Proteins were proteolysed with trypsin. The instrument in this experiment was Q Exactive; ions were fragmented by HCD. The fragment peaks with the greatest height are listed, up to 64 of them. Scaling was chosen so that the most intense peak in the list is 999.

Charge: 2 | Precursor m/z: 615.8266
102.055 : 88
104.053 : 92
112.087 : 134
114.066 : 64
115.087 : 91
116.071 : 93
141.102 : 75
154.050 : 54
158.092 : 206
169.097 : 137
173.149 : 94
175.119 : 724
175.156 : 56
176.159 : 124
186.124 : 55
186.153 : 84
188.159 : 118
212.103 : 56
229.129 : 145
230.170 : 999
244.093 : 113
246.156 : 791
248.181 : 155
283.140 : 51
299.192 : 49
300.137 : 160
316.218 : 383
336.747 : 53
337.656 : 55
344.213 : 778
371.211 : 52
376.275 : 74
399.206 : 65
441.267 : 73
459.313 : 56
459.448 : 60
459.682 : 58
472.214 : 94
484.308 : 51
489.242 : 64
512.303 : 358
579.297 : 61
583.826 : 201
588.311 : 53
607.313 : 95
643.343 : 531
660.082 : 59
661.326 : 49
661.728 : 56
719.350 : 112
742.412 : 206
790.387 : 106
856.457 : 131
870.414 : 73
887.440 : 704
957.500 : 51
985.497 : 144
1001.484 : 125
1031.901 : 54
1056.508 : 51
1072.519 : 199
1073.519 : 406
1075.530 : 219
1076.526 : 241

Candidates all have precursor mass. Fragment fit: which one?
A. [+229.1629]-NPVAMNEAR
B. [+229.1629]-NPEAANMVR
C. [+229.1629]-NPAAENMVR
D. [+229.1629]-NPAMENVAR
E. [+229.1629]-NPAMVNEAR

[+229.1629]-NPAMVNEAR, labeled E. Per candidate, the matched b and y ions number 10 for A, 5 for B, 7 for C, 11 for D and 14 for E.

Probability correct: 0.99
Peak annotations:
- Imm-E, 102.055
- Imm-M, 104.053
- Imm-R-NH3, 112.087
- int PA-CO, 141.102
- y1-NH3+, 158.092
- int PA, 169.097
- y1+, 175.119
- y2-NH3+, 229.129
- tag ion, 230.170
- int NE, 244.093
- y2+, 246.156
- int PAM, 300.137
- a1+, 316.218
- b1+, 344.213
- int PAMV, 399.206
- b2+, 441.267
- y4-NH3+, 472.214
- a3+, 484.308
- y4+, 489.242
- b3+, 512.303
- y5+, 588.311
- precursor-NH3++, 607.313
- b4+, 643.343
- y6+, 719.350
- b5+, 742.412
- y7+, 790.387
- b6+, 856.457
- y8-NH3+, 870.414
- y8+, 887.440
- a7+, 957.500
- b7+, 985.497